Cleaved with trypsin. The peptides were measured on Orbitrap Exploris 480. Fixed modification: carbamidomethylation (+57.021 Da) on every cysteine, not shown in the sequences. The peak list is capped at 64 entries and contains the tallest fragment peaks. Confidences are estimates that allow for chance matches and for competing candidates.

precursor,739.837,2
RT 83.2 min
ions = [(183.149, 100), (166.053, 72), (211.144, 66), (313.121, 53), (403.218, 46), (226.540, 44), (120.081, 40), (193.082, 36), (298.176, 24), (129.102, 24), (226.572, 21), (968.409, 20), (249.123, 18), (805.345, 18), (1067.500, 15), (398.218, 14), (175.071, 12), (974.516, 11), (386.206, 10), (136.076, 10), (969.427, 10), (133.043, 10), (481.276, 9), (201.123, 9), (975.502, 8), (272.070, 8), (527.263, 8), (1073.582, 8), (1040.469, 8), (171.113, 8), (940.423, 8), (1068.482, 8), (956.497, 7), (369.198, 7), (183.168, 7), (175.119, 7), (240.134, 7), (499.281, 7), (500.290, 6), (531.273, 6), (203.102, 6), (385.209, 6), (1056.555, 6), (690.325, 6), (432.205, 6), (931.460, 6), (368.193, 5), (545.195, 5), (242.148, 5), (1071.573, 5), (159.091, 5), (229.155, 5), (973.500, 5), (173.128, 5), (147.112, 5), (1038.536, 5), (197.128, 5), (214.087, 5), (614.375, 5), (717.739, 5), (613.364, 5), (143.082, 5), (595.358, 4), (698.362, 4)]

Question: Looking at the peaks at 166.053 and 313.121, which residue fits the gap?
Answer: Spacing 147.068 -> phenylalanine (F), residue mass 147.068.

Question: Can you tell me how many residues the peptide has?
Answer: 11 residues.

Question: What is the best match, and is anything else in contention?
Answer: LFHEYDYVVFM(ox), probability 99%

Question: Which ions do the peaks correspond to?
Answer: 166.053 y1, 313.121 y2, 398.218 b3, 527.263 b4, 690.325 b5, 805.345 b6, 968.409 b7, 1067.500 b8, 249.123 y2-CH4SO, 940.423 a7, 545.195 internal-HEYD, 120.081 imm(F), 136.076 imm(Y)

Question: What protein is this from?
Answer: Intracellular sulfur oxidation protein (CBS1_01895, A0ABX5QQL2), residues 108 to 118.

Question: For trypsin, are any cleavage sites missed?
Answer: None.

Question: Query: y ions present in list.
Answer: y1 and y2.